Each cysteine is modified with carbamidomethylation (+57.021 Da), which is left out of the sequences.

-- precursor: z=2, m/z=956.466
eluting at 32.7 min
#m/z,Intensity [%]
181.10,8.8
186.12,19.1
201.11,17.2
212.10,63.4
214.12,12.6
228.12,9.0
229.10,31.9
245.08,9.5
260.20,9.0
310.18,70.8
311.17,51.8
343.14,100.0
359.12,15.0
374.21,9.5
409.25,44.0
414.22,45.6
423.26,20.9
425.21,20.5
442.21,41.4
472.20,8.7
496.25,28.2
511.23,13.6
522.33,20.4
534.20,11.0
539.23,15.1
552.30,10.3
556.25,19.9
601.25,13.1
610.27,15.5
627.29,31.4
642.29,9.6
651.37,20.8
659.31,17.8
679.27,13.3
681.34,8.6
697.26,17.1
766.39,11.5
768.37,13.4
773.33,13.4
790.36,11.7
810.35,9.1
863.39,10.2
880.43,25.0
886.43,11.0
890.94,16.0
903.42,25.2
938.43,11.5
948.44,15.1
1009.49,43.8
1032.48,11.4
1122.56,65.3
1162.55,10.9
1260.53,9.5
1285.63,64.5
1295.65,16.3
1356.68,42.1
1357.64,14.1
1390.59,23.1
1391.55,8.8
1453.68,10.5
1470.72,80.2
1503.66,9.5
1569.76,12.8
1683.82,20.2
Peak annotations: 343.14 -> b3 | 1470.72 -> y12 | 310.18 -> y2 | 1122.56 -> y9 | 1285.63 -> y10 | 212.10 -> int(PN) | 311.17 -> int(PNV) | 414.22 -> a4 | 409.25 -> y3 | 1009.49 -> y8 | 1356.68 -> y11 | 442.21 -> b4 | 229.10 -> b2 | 627.29 -> b6 | 496.25 -> int(PNVNA) | 880.43 -> y7 | 1390.59 -> b12 | 651.37 -> y5 | 425.21 -> int(PNVN) | 522.33 -> y4 | 1683.82 -> y14 | 556.25 -> b5 | 186.12 -> int(NV-CO) | 201.11 -> a2 | 890.94 -> y15 2+ | 610.27 -> b6-NH3 | 539.23 -> b5-NH3 | 359.12 -> int(END) | 773.33 -> b7-NH3 | 1569.76 -> y13 | 214.12 -> int(NV) | 790.36 -> b7 | 766.39 -> y6 | 1032.48 -> b9 | 886.43 -> b8-NH3 | 1453.68 -> y12-NH3 | 245.08 -> int(DE) | 1503.66 -> b13 | 472.20 -> int(IEND)
Putative peptide: MPNVNAYIENDEIVYK (prob. 99%)
PTMs: none
Theoretical neutral mass: 1910.9084 Da
Share of listed intensity explained: 79%
Backbone bonds with an ion: 14 of 15
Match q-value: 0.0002
Measured neutral mass: 1910.917 Da
Order not shown by the fragments: Y15-K16

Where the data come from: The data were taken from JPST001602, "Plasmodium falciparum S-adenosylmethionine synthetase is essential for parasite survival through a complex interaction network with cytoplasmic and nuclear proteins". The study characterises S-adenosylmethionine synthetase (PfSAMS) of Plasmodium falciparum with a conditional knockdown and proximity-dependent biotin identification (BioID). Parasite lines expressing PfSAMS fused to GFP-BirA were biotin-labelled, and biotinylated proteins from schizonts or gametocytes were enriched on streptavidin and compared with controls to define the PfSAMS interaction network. Conditions of this sample: organism: Plasmodium falciparum; strain: NF54; extract: streptavidin pull-down of biotinylated proteins; method: nanoLC-MS/MS Orbitrap Exploris 480 DDA positive mode. The proteins underwent trypsin digestion. Ions fragmented via HCD.